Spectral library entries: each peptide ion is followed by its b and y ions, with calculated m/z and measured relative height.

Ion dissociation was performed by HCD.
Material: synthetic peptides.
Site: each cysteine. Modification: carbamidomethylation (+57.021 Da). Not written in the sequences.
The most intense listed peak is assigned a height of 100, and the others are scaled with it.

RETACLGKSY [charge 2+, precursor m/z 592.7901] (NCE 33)
182.08 15 y1
269.11 19 y2
309.64 3 b5^2+
397.21 9 y3
454.23 8 y4
458.24 11 b4
458.74 4 b8^2+
502.25 66 b9^2+
618.27 37 b5
727.34 3 y6
731.35 54 b6
788.37 100 b7
899.43 5 y8
916.47 39 b8

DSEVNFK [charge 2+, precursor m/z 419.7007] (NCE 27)
147.11 17 y1
203.07 35 b2
294.18 29 y2
332.11 9 b3
362.19 14 y6^2+
408.22 43 y3
507.29 100 y4
636.34 96 y5
723.37 14 y6

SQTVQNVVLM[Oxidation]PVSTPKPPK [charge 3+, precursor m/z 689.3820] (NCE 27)
147.11 5 y1
171.11 2 y3^2+
216.10 65 b2
244.17 5 y2
317.15 25 b3
341.22 30 y3
416.21 8 b4
475.79 32 y9^2+
544.27 5 b5
549.30 19 y10^2+
566.37 10 y5
605.85 14 y11^2+
655.38 22 y12^2+
658.32 6 b6
667.41 5 y6
704.92 10 y13^2+
754.45 33 y7
757.38 16 b7
761.94 23 y14^2+
825.97 41 y15^2+
853.51 5 y8
856.45 11 b8
875.50 21 y16^2+
926.02 65 y17^2+
950.57 100 y9
969.54 5 b9
1097.60 17 y10
1116.57 4 b10
1210.69 12 y11
1309.75 7 y12
1408.82 2 y13

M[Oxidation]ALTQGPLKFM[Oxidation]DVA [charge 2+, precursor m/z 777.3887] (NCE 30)
189.12 5 y2
219.08 100 b2
332.16 100 b3
433.21 21 b4
451.19 2 y4
552.30 4 b10^2+
561.27 10 b5
598.25 3 y5
611.81 2 y11^2+
618.29 10 b6
683.33 10 b12^2+
726.35 17 y6
828.43 4 b8
839.43 2 y7
936.49 16 y8
956.52 5 b9
993.51 27 y9
1103.59 9 b10
1121.57 3 y10
1222.61 20 y11
1250.63 2 b11
1335.70 6 y12
1365.65 3 b12

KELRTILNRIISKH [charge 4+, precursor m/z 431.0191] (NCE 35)
156.08 100 y1
242.65 1 y4^2+
258.14 1 b2
264.17 1 b4^2+
284.17 1 y2
299.19 1 y5^2+
314.69 1 b5^2+
327.54 1 y8^3+
375.57 1 b9^3+
377.24 1 y6^2+
427.78 1 b7^2+
450.95 1 y11^3+
450.96 1 b11^3+
479.97 1 b12^3+
484.29 1 y4
484.80 1 b8^2+
488.64 7 y12^3+
490.80 3 y8^2+
522.67 1 b13^3+
527.33 1 b4
531.66 16 y13^3+
547.35 1 y9^2+
562.85 1 b9^2+
597.37 1 y5
619.39 1 b10^2+
675.93 1 b11^2+
719.45 28 b12^2+
867.52 1 y7
968.59 1 b8
980.60 1 y8

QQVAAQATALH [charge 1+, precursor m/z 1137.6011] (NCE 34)
156.08 100 y1
257.12 42 b2
269.16 45 y2
340.20 19 y3
356.19 32 b3
427.23 22 b4
441.25 30 y4
498.27 31 b5
512.28 26 y5
626.33 13 b6
640.34 8 y6
697.36 8 b7
711.38 12 y7
782.42 15 y8
881.48 11 y9
982.53 8 b10

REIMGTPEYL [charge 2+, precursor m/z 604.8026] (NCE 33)
132.10 10 y1
286.15 1 b2
295.17 26 y2
344.68 1 b6^2+
399.24 3 b3
457.72 1 b8^2+
521.26 9 y4
530.28 7 b4
587.30 6 b5
688.34 48 b6
785.40 1 b7
914.44 100 b8
1077.50 9 b9

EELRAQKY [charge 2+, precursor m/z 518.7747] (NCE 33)
182.08 55 y1
259.09 27 b2
310.18 42 y2
389.73 20 y6^2+
428.24 27 b7^2+
454.25 11 y7^2+
509.27 5 y4
528.28 16 b4
599.31 21 b5
665.37 17 y5
727.37 100 b6
778.46 42 y6
855.47 47 b7
907.50 11 y7

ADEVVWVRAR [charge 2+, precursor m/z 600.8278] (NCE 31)
175.12 12 y1
187.07 11 b2
246.16 4 y2
316.11 26 b3
344.21 4 y5^2+
393.74 7 y6^2+
402.26 3 y3
415.18 19 b4
443.27 21 y7^2+
501.33 5 y4
507.80 100 y8^2+
514.25 5 b5
565.31 6 y9^2+
687.40 14 y5
700.33 2 b6
786.47 11 y6
885.54 3 y7
955.50 4 b8
1026.54 5 b9

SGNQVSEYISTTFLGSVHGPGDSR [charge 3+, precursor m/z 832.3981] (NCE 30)
145.06 14 b2
175.12 13 y1
259.10 33 b3
262.15 100 y2
363.17 8 y7^2+
387.16 80 b4
456.22 2 y9^2+
484.73 7 y10^2+
486.23 47 b5
531.25 25 y5
541.27 6 y11^2+
573.26 5 b6
588.27 69 y6
614.81 8 y12^2+
665.33 12 y13^2+
702.31 5 b7
715.85 14 y14^2+
725.33 45 y7
759.37 55 y15^2+
815.91 33 y16^2+
824.40 15 y8
897.44 39 y17^2+
911.43 14 y9
961.97 17 y18^2+
968.45 57 y10
978.45 4 b9
1005.48 94 y19^2+
1055.02 30 y20^2+
1060.01 2 b21^2+
1081.54 23 y11
1119.05 4 y21^2+
1228.61 17 y12
1329.65 12 y13
1430.70 8 y14
1517.73 20 y15
1630.82 3 y16

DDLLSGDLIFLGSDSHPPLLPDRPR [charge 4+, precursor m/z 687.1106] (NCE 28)
175.12 2 y1
214.64 4 y3^2+
231.06 25 b2
272.17 1 y2
320.68 5 y5^2+
344.15 100 b3
377.22 1 y6^2+
428.27 4 y3
457.23 19 b4
482.29 2 y8^2+
515.27 4 y14^3+
530.82 20 y9^2+
544.26 8 b5
552.97 5 y15^3+
599.35 7 y10^2+
601.99 18 y16^3+
639.68 12 y17^3+
640.35 12 y5
642.86 11 y11^2+
677.38 8 y18^3+
700.38 5 y12^2+
715.72 5 y19^3+
734.73 23 y20^3+
743.89 10 y13^2+
763.74 56 y21^3+
772.40 79 y14^2+
801.43 24 y22^3+
825.42 1 b23^3+
828.94 42 y15^2+
902.48 92 y16^2+
942.48 1 b9
959.02 27 y17^2+
1015.56 3 y18^2+
1073.08 2 y19^2+
1101.59 4 y20^2+
1145.10 6 y21^2+

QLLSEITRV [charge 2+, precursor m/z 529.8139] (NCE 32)
118.09 1 y1
242.15 17 b2
244.66 1 y4^2+
274.19 5 y2
309.18 1 y5^2+
352.70 1 y6^2+
355.23 9 b3
375.24 18 y3
409.24 1 y7^2+
442.27 1 b4
471.27 25 b8^2+
488.32 35 y4
617.36 31 y5
704.39 100 y6
817.48 84 y7
930.56 8 y8
941.54 1 b8